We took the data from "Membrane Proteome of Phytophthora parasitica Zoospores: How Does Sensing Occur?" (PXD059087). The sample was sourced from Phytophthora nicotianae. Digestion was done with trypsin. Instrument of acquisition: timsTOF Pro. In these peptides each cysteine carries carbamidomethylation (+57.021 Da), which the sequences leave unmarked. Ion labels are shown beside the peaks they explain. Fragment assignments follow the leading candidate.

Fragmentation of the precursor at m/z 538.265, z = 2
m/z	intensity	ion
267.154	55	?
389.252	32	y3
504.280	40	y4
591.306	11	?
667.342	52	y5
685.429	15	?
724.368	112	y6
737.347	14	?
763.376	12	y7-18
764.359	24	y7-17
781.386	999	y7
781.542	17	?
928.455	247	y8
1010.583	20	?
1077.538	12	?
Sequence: FFGGYDTLR
Conf.: secure
Mods: none
Molecular formula: C51H70N12O14
Calculated mass: 1074.5134 Da
Cleavages seen: 6 of 8
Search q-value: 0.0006
Precursor neutral mass: 1074.515 Da
Termini: one end was not made by the enzyme
Order taken from the database: T7-R9